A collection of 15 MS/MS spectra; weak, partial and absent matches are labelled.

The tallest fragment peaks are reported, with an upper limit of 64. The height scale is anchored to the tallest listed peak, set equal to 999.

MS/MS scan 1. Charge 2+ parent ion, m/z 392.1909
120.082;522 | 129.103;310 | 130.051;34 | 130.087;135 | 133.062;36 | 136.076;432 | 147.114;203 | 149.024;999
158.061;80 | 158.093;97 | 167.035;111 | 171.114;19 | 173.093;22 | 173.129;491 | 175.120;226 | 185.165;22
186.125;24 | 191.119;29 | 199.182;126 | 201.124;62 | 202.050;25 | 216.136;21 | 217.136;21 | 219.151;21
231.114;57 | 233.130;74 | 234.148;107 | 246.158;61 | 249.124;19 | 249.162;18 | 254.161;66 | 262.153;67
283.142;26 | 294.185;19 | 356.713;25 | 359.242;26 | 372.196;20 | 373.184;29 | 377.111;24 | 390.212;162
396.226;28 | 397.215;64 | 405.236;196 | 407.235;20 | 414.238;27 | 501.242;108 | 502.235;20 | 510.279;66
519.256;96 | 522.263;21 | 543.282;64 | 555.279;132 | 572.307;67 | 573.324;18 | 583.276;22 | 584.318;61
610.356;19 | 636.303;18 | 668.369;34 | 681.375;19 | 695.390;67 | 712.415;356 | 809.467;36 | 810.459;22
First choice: no peptide assigned

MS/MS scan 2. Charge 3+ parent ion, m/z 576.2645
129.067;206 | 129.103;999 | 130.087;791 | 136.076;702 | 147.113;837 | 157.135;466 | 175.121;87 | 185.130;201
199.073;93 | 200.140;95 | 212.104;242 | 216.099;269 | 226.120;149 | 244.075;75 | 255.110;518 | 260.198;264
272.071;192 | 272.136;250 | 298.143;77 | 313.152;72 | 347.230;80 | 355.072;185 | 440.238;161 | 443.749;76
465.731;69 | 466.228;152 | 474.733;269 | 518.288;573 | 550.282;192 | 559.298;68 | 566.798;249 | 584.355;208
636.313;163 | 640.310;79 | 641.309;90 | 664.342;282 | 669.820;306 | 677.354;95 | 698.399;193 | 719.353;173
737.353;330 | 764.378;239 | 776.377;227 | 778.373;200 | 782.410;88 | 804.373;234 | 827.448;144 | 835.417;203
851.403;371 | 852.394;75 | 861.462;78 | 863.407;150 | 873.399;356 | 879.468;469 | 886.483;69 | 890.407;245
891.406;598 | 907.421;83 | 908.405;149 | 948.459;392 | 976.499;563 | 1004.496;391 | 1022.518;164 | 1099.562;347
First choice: no confident match

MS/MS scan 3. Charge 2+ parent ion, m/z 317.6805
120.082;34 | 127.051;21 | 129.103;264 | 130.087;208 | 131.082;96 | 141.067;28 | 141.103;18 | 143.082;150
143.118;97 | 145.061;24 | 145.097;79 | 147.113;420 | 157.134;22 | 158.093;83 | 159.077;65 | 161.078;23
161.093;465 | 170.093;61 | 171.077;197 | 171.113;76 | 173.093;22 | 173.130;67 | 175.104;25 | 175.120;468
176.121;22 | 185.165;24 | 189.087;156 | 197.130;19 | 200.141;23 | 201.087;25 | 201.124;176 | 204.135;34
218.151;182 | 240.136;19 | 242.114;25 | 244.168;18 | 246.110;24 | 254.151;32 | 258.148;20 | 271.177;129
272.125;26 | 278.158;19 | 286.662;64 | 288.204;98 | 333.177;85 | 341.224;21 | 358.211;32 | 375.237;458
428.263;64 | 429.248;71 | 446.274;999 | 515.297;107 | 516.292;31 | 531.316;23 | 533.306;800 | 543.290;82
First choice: no confident match

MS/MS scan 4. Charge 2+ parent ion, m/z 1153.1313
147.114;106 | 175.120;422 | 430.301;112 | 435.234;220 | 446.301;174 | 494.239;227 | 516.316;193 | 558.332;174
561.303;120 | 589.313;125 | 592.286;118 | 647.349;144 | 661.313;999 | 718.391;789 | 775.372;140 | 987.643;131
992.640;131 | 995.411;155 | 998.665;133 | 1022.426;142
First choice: not identified

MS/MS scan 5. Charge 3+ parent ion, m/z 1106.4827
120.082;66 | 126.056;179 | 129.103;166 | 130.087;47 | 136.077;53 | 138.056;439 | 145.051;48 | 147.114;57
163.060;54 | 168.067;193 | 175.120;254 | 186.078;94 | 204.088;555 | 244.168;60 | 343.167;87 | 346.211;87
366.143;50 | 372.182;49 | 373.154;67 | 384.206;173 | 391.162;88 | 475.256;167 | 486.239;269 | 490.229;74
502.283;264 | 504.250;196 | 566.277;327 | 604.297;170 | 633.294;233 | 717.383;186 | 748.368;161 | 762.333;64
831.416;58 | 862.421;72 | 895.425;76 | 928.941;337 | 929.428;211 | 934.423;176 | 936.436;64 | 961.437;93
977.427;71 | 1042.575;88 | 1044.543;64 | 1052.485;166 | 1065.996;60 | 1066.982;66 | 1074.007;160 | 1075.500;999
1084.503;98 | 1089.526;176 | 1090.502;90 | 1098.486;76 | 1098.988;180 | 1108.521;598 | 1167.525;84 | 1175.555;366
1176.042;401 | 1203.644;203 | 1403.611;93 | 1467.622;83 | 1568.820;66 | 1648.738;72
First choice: none found

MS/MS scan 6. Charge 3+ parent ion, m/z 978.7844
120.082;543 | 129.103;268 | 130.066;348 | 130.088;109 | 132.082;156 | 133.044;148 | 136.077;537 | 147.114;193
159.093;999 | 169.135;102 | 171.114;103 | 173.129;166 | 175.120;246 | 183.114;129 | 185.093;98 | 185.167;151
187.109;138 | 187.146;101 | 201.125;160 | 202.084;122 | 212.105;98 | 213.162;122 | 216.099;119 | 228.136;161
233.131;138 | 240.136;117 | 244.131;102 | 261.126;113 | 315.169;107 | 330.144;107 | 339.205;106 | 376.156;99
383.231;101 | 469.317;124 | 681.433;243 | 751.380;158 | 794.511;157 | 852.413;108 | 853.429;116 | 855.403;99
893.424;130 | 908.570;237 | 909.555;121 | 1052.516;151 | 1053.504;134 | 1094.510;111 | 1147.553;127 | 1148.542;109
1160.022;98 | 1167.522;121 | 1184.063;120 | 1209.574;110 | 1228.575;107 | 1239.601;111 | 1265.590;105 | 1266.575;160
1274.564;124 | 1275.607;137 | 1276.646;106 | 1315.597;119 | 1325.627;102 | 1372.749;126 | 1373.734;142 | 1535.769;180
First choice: no confident match

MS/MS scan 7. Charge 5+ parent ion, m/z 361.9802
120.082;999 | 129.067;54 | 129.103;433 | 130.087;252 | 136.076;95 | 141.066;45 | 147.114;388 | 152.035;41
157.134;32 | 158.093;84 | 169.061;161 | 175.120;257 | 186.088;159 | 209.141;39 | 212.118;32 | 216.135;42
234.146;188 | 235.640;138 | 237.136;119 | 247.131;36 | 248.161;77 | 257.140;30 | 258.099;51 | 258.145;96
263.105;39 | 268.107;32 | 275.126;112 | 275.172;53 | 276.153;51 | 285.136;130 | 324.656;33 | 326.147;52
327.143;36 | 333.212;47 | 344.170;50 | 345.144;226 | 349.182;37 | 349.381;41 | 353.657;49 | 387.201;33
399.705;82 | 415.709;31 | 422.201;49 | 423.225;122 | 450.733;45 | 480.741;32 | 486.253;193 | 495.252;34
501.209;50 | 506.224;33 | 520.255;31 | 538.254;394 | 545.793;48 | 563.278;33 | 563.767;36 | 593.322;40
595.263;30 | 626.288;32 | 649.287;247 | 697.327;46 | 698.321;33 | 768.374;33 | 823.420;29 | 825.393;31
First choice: FHHM(ox)FTERPHHVSK
Est. probability: 85%
Mass error: +3.7 ppm
Backbone bonds with an ion: 7 of 13
Peak annotations:
147.114	y1
234.146	y2
333.212	y3
235.640	y4++
545.793	y9++
285.136	b2
422.201	b3
129.103	y1-H2O
130.087	y1-NH3
216.135	y2-H2O
257.140	a2
349.182	parent-CH4SO^5
387.201	internal TER
120.082	imm. F
349.381	parent-CH4SO^5 isotope

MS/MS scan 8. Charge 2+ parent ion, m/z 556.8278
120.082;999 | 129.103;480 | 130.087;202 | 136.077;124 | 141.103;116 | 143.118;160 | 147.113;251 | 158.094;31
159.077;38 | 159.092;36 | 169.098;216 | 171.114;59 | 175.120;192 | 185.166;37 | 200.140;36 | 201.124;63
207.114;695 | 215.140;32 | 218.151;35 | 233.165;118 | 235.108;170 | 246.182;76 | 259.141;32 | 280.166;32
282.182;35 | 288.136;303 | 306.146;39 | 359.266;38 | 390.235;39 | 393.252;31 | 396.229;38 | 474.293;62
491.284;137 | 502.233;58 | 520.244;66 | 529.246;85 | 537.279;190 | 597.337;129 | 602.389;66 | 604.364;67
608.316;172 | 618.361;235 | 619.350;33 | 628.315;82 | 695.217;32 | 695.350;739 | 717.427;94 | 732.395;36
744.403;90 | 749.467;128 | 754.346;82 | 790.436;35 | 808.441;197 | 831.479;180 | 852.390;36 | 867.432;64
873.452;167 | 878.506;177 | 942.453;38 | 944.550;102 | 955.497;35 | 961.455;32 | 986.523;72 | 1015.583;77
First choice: no confident match

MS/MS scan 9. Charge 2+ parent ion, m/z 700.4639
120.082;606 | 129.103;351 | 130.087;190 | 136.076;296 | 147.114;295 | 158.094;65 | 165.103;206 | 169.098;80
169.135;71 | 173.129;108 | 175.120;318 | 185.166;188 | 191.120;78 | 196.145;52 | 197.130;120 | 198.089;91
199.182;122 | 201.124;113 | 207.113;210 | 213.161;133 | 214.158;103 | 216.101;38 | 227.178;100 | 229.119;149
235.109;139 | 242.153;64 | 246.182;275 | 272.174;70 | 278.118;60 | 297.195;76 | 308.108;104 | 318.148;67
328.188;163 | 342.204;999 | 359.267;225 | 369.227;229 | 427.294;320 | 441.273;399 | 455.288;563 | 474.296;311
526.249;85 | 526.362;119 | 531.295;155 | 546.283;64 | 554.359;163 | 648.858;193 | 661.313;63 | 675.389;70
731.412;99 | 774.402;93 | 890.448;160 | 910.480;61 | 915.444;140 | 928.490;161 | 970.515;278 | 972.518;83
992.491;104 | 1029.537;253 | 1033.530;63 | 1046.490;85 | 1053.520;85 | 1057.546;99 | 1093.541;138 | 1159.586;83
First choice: unassigned

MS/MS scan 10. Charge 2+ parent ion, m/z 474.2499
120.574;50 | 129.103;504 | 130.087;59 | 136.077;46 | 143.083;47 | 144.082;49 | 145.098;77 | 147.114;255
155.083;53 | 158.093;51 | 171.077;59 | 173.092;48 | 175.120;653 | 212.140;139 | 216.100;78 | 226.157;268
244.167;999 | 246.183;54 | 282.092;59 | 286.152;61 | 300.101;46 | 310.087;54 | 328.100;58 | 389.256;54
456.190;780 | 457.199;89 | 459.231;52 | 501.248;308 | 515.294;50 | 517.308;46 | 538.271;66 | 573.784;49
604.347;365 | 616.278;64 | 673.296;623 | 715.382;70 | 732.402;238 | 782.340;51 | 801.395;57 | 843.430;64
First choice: NTQSQTIR
Est. probability: 85%
Mass error: +2.2 ppm
Backbone bonds with an ion: 5 of 7
Peak annotations:
175.120	y1
389.256	y3
517.308	y4
604.347	y5
732.402	y6
216.100	b2
158.093	y1-NH3
715.382	y6-NH3

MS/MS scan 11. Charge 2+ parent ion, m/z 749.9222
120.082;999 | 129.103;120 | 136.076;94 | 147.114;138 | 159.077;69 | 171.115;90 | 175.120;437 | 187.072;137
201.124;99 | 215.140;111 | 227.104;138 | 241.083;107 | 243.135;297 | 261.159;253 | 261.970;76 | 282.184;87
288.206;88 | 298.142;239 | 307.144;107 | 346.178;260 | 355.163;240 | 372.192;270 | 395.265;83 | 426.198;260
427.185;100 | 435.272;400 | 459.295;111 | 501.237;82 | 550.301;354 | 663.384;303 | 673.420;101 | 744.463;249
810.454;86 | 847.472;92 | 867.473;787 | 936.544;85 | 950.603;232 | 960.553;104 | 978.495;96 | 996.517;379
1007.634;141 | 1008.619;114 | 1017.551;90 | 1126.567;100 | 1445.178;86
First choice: no confident match

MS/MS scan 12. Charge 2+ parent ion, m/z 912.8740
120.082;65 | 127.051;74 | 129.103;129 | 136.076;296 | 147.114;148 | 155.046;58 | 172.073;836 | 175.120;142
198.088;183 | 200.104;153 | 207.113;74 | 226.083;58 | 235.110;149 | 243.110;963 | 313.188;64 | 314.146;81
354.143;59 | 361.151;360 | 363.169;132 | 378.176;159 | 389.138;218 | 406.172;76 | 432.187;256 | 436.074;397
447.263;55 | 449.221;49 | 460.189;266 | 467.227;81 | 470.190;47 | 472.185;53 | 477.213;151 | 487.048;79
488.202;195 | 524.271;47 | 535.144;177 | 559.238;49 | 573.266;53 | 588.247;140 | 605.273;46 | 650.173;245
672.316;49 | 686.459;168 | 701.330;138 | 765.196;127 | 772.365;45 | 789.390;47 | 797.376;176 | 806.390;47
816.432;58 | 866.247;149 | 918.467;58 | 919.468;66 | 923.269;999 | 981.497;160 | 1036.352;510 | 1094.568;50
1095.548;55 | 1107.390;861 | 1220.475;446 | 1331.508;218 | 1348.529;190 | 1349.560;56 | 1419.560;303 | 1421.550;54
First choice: unknown

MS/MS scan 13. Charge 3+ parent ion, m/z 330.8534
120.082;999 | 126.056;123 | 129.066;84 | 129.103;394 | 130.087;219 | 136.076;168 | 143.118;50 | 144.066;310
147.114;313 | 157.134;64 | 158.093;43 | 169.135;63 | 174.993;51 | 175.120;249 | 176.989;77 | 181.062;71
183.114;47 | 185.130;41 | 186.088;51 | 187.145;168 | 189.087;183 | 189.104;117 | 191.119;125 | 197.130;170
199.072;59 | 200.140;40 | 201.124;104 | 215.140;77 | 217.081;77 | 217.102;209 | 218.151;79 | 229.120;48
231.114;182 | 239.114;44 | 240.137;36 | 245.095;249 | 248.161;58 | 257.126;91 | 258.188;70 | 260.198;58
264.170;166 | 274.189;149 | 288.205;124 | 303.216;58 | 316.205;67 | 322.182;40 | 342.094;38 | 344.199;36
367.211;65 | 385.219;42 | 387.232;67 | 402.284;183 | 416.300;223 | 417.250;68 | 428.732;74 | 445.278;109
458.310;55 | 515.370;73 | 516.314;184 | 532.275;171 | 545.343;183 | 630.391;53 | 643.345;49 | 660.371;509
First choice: LC(cam)SDVLRK
Est. probability: 85%
Mass error: +5.6 ppm
Backbone bonds with an ion: 5 of 7
Taxon: Arabidopsis thaliana
Peak annotations:
147.114	y1
303.216	y2
416.300	y3
515.370	y4
258.188	y4++
630.391	y5
129.103	y1-H2O
130.087	y1-NH3
200.140	y3-NH3++

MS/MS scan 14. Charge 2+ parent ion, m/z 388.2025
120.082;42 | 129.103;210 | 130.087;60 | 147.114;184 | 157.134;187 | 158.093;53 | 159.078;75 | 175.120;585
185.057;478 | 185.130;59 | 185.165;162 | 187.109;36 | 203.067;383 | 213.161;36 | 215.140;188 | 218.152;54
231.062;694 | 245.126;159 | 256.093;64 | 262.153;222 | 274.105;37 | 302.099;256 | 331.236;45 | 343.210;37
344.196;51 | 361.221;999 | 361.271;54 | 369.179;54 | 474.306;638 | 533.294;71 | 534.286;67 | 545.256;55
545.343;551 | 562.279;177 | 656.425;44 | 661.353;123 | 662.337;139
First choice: DDAVSLR
Est. probability: 25%
Peak annotations:
175.120	y1
474.306	y4
545.343	y5
231.062	b2
302.099	b3
158.093	y1-NH3
203.067	a2
274.105	a3
187.109	internal VS

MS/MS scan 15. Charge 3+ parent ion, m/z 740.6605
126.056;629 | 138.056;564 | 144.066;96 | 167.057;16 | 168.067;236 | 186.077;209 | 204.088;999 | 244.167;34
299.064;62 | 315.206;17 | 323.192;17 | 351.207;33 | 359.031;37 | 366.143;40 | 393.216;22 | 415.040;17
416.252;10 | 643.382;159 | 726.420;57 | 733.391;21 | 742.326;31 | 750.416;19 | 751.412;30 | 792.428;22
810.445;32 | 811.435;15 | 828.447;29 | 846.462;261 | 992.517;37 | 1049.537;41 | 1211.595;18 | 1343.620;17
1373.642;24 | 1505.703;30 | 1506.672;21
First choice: unknown

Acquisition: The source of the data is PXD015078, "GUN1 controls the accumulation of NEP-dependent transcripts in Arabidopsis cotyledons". The analysed material came from Arabidopsis thaliana. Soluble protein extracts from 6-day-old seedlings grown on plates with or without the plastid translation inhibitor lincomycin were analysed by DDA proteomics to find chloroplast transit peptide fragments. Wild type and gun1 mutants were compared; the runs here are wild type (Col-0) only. Soluble proteins from ground 6 DAS seedlings in HEPES buffer, short SDS-PAGE, in-gel trypsin digestion; nanoLC on a 40 cm C18 column, 60 min gradient, Q Exactive HF DDA (top 30). Protease: trypsin.